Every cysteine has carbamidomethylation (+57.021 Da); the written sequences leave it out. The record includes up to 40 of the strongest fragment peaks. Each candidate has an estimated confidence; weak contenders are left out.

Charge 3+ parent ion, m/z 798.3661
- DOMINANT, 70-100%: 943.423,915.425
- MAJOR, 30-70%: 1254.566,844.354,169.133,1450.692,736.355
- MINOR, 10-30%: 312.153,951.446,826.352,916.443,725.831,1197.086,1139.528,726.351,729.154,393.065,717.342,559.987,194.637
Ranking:
#1 NRDQNESVPVDSTSQQSTSADK, fairly confident
Molecular formula: C93H153N31O43; Precursor mass error: +1.1 ppm; Matched intensity: 69%; Bonds covered: 6 of 21; Measured neutral mass: 2392.076 Da; Order taken from the database: N1-S7, P9-V10, S12-T13, S14-Q15, Q16-K22
Fragment matches: b8 943.423, a8 915.425, b11 1254.566, b7 844.354, y14 1450.692, y7 736.355, PVD internal 312.153, y9 951.446, b7-H2O 826.352, y14(2+) 725.831, b10 1139.528

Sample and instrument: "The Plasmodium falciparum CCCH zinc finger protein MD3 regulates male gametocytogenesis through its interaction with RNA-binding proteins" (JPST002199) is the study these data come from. Proteolysis: trypsin. For these spectra the fragmentation method was HCD.